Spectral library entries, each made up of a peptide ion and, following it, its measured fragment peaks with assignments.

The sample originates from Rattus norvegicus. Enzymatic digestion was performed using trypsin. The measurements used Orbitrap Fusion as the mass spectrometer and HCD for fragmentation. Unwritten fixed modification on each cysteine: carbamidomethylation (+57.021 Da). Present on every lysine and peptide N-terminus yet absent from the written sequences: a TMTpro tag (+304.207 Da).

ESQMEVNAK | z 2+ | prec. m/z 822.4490
451.32, 100 y1
909.43, 89 b5
636.40, 70 y3
434.26, 69 b1
230.17, 67
649.35, 62 b3
522.36, 55 y2
1008.50, 52 b6
305.21, 52 whole tag
780.39, 47 b4
1483.75, 46
1488.77, 41
645.43, 36
735.47, 35 y4
1122.54, 35 b7
173.50, 31
521.29, 28 b2
233.18, 28
406.26, 27 a1
1482.75, 27
1486.76, 26
392.25, 25
864.51, 25 y5
881.43, 22 a5
388.29, 21
995.55, 20 y6
1210.64, 20 y8
1193.58, 17 b8
621.35, 16 a3
813.94, 16 parent-NH3++
175.12, 15
624.86, 14
323.22, 13
232.18, 12
1465.73, 12
1471.74, 12
813.44, 12 parent-H2O++
1470.74, 11
752.39, 11 a4
1414.73, 11
548.37, 11
631.34, 10 b3-H2O
980.50, 10 a6
476.18, 10 SQME internal
1123.61, 10 y7
830.42, 9
179.17, 9
619.37, 9 y3-NH3
482.31, 9
493.29, 9 a2
538.32, 9
1397.71, 8
418.30, 8
699.04, 8
136.08, 7
319.17, 7
272.17, 7
667.37, 7
288.20, 7
1211.58, 7
348.26, 6
532.34, 6
1469.75, 6
732.40, 6
Certainty: 99%

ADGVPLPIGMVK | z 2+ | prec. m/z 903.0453
647.37, 100 b4
451.32, 86 y1
619.37, 66 a4
548.30, 63 b3
949.59, 50
230.17, 45
491.28, 41 b2
305.21, 38 whole tag
173.50, 38
948.59, 37 y6
738.45, 34 y4
550.39, 27 y2
1159.72, 26
857.50, 24 b6
183.15, 24 PL-CO internal
376.25, 21 b1
348.26, 17 a1
233.18, 15
211.14, 15 PL internal
268.17, 14 PIG internal
175.12, 13
548.37, 13
388.29, 13
1158.72, 13 y8
681.43, 12 y3
418.30, 10
120.08, 10
399.21, 10 PIGM internal
323.22, 9
744.42, 9 b5
919.52, 9
232.18, 8
869.46, 8
498.27, 7 PIGMV internal
173.50, 7
547.34, 7
748.45, 7
406.26, 6
1062.67, 6
852.54, 6
474.80, 6 y6++
227.10, 6
404.28, 6
829.51, 6 a6
390.30, 5
442.27, 5
1648.96, 5
1003.61, 5
794.47, 5
136.08, 5
592.36, 5
609.34, 5 PLPIGM internal
930.57, 5
1645.84, 5
564.40, 5
414.28, 5
505.33, 4
159.09, 4
478.30, 4 PLPIG internal
1315.82, 4
173.15, 4
565.36, 4
248.19, 4
308.20, 4 PLP internal
Certainty: 99%

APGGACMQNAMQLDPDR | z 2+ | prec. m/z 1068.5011
387.20, 100 y3
376.25, 53 b1
175.12, 32 y1
348.26, 30 a1
852.46, 30
305.21, 26 whole tag
739.38, 23
591.31, 22
230.17, 13
824.46, 12
738.37, 12
1760.74, 11 y16
451.32, 9
777.47, 9
776.97, 8
1374.56, 6
370.17, 6 y3-NH3
404.28, 6
419.26, 6
818.41, 6 b6
173.50, 6
851.46, 5
898.99, 5
304.23, 5
233.18, 5
711.38, 5
678.36, 4
702.27, 4
1553.94, 4
173.50, 4
1980.88, 4
587.35, 4 b4
1018.39, 4
823.46, 3
1059.49, 3 y9
327.17, 3
443.17, 3 PGGAC internal
1975.85, 3
1552.93, 3
376.29, 3
323.22, 3
485.20, 3 y4-NH3
816.31, 3
606.38, 3
1077.51, 3 b8
232.18, 3
352.16, 3
409.71, 3
1977.87, 3
552.37, 2
677.41, 2
859.36, 2
230.11, 2
972.65, 2
888.49, 2
217.12, 2
615.31, 2 y5
248.19, 2
1418.62, 2
158.09, 2 y1-NH3
1191.55, 2 b9
1505.24, 2
1262.59, 2 b10
1768.50, 2
Certainty: 99%